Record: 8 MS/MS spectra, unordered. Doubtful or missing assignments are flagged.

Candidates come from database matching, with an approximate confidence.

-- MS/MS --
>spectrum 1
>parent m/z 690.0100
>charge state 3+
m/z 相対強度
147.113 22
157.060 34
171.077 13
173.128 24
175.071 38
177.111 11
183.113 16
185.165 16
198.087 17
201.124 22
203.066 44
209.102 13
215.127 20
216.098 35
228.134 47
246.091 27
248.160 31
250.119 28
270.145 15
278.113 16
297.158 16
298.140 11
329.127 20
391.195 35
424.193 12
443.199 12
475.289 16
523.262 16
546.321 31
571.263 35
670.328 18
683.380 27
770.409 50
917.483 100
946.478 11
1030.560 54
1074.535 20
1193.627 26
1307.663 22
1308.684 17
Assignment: SDMNTVLNYIFSHAQVTK
How sure: 0.99
Mods: none
Calculated mass: 2067.0095 Da
Intensity explained: 74%
Bonds covered: 11 of 17
Protein match: Acetyl-CoA carboxylase 1 (ACACA, Q13085)
Organism: Homo sapiens
Peak assignments:
147.113	y1
173.128	internal-TV-CO
175.071	a2
183.113	internal-TV-H2O
198.087	internal-NT-H2O
201.124	internal-TV
203.066	b2
209.102	internal-HA
216.098	internal-NT
228.134	internal-LN
246.091	internal-MN
248.160	y2
250.119	internal-NY-CO
278.113	internal-NY
391.195	internal-LNY
424.193	internal-SHAQ
443.199	internal-FSHA
475.289	y4
546.321	y5
683.380	y6
770.409	y7
917.483	y8
1030.560	y9
1193.627	y10
1307.663	y11

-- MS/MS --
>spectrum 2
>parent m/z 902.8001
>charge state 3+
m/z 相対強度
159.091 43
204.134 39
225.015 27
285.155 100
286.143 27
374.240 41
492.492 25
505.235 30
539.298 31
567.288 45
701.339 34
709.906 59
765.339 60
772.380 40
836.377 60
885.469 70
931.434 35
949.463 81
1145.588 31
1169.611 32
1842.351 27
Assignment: GLNWLISLYENGINGILADEM(+15.99)GLGK
How sure: 0.90
Mods: oxidation on M21
Calculated mass: 2705.3735 Da
Intensity explained: 69%
Bonds covered: 6 of 24
Protein match: SWI/SNF-related matrix-associated actin-dependent regulator of chromatin subfamily A member 5 (SMARCA5, O60264)
Organism: Homo sapiens
Peak assignments:
159.091	immonium W
204.134	y2
285.155	b3
374.240	y4
567.288	b5-NH3
701.339	y7-CH4SO
765.339	y7
772.380	y8-CH4SO
836.377	y8
885.469	y9-CH4SO
949.463	y9
1169.611	y12-CH4SO

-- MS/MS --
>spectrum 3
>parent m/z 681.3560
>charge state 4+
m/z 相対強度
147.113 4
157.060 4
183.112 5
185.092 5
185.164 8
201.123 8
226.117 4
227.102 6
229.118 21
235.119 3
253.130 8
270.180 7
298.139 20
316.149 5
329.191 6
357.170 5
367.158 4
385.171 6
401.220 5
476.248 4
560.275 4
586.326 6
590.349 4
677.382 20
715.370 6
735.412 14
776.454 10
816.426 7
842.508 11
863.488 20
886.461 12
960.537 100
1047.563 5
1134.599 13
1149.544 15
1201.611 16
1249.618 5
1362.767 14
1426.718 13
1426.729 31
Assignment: KEVTQATQPEAIPQGTNITEEKPGR
How sure: 0.90
Mods: none
Calculated mass: 2721.3933 Da
Intensity explained: 19%
Bonds covered: 7 of 24
Protein match: BCL-6 corepressor (BCOR, Q6W2J9)
Organism: Homo sapiens
Peak assignments:
329.191	y3
476.248	y13+++
586.326	b5
715.370	y6
816.426	y7
886.461	b8
1201.611	y11
1426.729	y13

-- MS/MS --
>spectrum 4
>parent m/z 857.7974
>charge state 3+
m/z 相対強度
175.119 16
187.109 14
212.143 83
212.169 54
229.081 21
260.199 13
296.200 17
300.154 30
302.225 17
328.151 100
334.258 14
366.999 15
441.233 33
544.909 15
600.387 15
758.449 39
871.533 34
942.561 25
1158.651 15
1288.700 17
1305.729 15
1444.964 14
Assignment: (+42.01)-ADVINVSVNLEAFSQAISAIQALR
How sure: 0.90
Mods: acetylation on the N-terminus
Calculated mass: 2570.3704 Da
Intensity explained: 53%
Bonds covered: 8 of 23
Protein match: Mediator of RNA polymerase II transcription subunit 27 (MED27, Q6P2C8)
Organism: Homo sapiens
Peak assignments:
175.119	y1
187.109	internal-VS
229.081	b2
300.154	a3
328.151	b3
441.233	b4
600.387	y5
758.449	y7
871.533	y8
942.561	y9

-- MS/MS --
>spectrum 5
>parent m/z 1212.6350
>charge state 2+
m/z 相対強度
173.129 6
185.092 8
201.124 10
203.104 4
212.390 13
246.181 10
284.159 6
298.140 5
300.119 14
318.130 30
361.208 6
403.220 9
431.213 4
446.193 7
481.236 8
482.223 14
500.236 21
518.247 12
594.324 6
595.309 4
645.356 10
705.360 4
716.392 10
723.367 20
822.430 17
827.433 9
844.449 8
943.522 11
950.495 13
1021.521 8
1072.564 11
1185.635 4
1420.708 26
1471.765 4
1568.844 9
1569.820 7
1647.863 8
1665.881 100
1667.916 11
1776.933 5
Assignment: TTDISIQPPSAQLEVQAGQVDVK
How sure: 0.99
Mods: none
Calculated mass: 2423.2544 Da
Intensity explained: 67%
Bonds covered: 15 of 22
Protein match: Protein AHNAK2 (AHNAK2, Q8IVF2)
Organism: Homo sapiens
Peak assignments:
173.129	internal-IS-CO
185.092	b2-H2O
201.124	internal-IS
203.104	b2
246.181	y2
300.119	b3-H2O
318.130	b3
361.208	y3
403.220	a4
431.213	b4
500.236	b5-H2O
518.247	b5
594.324	internal-PPSAQL
645.356	y6
716.392	y7
827.433	y8-NH3
844.449	y8
943.522	y9
1072.564	y10
1185.635	y11
1471.765	y14
1568.844	y15
1647.863	y16-H2O
1665.881	y16
1776.933	y17-NH3

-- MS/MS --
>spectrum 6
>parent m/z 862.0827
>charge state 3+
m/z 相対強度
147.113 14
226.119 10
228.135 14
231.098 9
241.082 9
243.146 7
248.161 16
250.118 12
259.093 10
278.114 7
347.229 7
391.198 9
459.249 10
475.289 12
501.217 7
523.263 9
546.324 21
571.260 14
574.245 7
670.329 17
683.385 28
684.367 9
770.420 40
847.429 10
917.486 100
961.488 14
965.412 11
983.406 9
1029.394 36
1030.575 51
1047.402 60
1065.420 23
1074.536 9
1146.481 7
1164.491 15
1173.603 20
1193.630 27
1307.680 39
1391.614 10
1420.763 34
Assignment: EENKSDM(+15.99)NTVLNYIFSHAQVTK
How sure: 0.99
Mods: oxidation on M7
Calculated mass: 2583.2275 Da
Intensity explained: 76%
Bonds covered: 14 of 21
Protein match: Acetyl-CoA carboxylase 1 (ACACA, Q13085)
Organism: Homo sapiens
Peak assignments:
147.113	y1
228.135	internal-LN
231.098	a2
241.082	b2-H2O
243.146	internal-NK
248.161	y2
250.118	internal-NY-CO
259.093	b2
278.114	internal-NY
347.229	y3
391.198	internal-LNY
459.249	y8++
475.289	y4
546.324	y5
683.385	y6
770.420	y7
917.486	y8
1030.575	y9
1047.402	b9-H2O
1065.420	b9
1146.481	b10-H2O
1164.491	b10
1193.630	y10
1307.680	y11
1391.614	b12
1420.763	y12

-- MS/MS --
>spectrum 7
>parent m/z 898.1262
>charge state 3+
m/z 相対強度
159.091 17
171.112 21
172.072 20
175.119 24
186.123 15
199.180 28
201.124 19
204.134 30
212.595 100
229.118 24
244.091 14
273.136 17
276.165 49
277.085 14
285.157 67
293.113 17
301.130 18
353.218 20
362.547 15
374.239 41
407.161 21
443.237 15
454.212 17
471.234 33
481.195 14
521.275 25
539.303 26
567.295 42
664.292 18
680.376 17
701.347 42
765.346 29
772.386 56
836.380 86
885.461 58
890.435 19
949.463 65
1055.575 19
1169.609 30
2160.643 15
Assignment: GLNWLISLYENGVNGILADEM(+15.99)GLGK
How sure: 0.90
Mods: oxidation on M21
Calculated mass: 2691.3578 Da
Intensity explained: 69%
Bonds covered: 9 of 24
Protein match: SWI/SNF-related matrix-associated actin-dependent regulator of chromatin subfamily A member 1 (SMARCA1, P28370)
Organism: Homo sapiens
Peak assignments:
159.091	immonium W
171.112	b2
172.072	internal-NG
186.123	y2-H2O
201.124	internal-IS
204.134	y2
244.091	internal-EN
273.136	internal-NW-CO
277.085	internal-EM(+15.99)
285.157	b3
293.113	internal-YE
301.130	internal-NW
374.239	y4
443.237	a4
454.212	b4-NH3
471.234	b4
521.275	y5
567.295	b5-NH3
680.376	b6-NH3
701.347	y7-CH4SO
765.346	y7
772.386	y8-CH4SO
836.380	y8
885.461	y9-CH4SO
949.463	y9
1055.575	y11-CH4SO
1169.609	y12-CH4SO

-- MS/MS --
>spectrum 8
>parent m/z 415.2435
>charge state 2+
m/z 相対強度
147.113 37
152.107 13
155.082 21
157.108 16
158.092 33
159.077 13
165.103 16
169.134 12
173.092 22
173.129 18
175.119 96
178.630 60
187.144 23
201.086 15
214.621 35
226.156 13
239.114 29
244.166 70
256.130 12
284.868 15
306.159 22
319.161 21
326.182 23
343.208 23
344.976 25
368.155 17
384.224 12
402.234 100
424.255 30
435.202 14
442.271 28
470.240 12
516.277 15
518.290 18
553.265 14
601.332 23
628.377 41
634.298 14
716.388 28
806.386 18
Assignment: LTVNPGTK
How sure: 0.75
Peak assignments:
147.113	y1
187.144	a2
256.130	internal-PGT
384.224	y4-H2O
402.234	y4
516.277	y5
716.388	y7

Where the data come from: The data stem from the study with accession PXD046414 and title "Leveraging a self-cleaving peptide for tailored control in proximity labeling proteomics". Taxon: Homo sapiens. The peptides come from proteins digested with trypsin. Instrument = Q Exactive HF. Where isotope peaks gave a fragment's charge, it was converted to its singly charged m/z.